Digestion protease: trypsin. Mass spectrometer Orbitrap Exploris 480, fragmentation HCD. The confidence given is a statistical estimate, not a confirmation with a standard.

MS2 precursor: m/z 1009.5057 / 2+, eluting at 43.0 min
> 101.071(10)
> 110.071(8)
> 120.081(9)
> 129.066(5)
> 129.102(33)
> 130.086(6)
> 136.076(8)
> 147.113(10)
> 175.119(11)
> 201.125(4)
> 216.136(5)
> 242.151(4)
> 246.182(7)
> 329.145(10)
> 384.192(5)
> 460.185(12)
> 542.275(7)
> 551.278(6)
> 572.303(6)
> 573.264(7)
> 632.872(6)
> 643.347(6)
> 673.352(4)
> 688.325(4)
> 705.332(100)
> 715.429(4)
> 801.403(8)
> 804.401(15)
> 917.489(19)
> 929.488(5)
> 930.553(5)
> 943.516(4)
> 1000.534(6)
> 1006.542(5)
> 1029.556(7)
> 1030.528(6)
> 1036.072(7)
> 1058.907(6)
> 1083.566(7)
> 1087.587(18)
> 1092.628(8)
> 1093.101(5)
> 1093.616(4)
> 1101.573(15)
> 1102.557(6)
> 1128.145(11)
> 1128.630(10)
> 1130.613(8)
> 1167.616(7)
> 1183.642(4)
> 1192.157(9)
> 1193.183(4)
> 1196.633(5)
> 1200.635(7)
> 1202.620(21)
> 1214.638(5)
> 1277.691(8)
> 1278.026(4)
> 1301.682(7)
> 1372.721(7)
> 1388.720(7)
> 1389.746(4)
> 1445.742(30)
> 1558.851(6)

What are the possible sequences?
GAEAMIGSVDGILVPGGFGDR
Confidence: almost certain

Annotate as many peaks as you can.
101.071: a2+, 120.081: imm. F, 129.066: b2+, 175.119: y1+, 329.145: b4+, 460.185: b5+, 573.264: b6+, 705.332: y7+, 804.401: y8+, 917.489: y9+, 1087.587: y11+, 1202.620: y12+, 1301.682: y13+, 1388.720: y14+, 1445.742: y15+

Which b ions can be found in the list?
b2, b4, b5 and b6.

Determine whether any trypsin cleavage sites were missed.
None present.

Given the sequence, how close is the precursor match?
Calculated m/z: 1009.5042; error: +1.5 ppm.

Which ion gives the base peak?
That's y7+ at m/z 705.332, in other words the last 7 residues (PGGFGDR), charge 1+.